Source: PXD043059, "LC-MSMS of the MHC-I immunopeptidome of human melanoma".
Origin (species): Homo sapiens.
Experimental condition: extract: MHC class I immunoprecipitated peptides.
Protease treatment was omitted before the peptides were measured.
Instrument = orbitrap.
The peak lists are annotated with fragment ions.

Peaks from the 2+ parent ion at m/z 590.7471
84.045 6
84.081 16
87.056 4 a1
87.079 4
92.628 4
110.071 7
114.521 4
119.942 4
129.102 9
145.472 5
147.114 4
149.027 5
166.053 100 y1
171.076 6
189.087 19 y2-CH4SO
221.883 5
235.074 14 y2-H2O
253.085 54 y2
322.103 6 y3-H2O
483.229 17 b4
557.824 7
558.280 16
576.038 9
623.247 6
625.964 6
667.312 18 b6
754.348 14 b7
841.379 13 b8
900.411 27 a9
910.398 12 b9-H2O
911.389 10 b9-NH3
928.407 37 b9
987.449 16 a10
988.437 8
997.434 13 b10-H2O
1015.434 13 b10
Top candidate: NPRDPSSSSSM[Oxidation]
How sure: confident, 99%
Modified residues: oxidation on M11
Chemical formula: C44H73N15O21S
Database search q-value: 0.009
Source protein: Roundabout homolog 1 (ROBO1, Q9Y6N7)
Species: Homo sapiens
Neutral mass: 1179.480 Da
Order taken from the database: N1-D4, P5-S6